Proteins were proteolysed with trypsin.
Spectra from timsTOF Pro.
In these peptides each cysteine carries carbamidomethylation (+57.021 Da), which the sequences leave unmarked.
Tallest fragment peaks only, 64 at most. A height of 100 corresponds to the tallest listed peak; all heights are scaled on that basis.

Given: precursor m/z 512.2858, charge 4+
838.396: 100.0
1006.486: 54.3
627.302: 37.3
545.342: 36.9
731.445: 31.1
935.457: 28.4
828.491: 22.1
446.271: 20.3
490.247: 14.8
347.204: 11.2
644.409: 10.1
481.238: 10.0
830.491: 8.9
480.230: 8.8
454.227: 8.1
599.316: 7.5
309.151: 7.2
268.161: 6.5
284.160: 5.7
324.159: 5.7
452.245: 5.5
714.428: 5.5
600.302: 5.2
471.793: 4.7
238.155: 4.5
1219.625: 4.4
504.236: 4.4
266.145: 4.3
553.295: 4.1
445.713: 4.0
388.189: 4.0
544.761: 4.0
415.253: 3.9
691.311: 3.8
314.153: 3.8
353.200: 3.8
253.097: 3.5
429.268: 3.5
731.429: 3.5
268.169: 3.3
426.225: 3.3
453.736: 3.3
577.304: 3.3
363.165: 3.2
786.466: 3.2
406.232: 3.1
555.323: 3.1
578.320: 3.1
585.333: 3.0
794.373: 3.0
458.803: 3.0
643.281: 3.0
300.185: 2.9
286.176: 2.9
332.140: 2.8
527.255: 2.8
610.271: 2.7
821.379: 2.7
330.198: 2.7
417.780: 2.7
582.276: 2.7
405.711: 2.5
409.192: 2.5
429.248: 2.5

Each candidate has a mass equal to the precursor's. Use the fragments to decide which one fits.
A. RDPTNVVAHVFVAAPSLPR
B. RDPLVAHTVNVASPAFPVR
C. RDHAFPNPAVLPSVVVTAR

Candidate C, RDHAFPNPAVLPSVVVTAR.

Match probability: 0.99
Annotation:
- int PSV, 284.160
- int SVV, 286.176
- b5^2+, 314.153
- y3, 347.204
- y8-NH3^2+, 406.232
- b3, 409.192
- y4-NH3, 429.248
- y4, 446.271
- b4, 480.230
- b10-NH3^2+, 544.761
- y5, 545.342
- b5-NH3, 610.271
- b5, 627.302
- y6, 644.409
- y7-NH3, 714.428
- y7, 731.445
- b7-NH3, 821.379
- y8, 828.491
- b7, 838.396
- b8, 935.457
- b9, 1006.486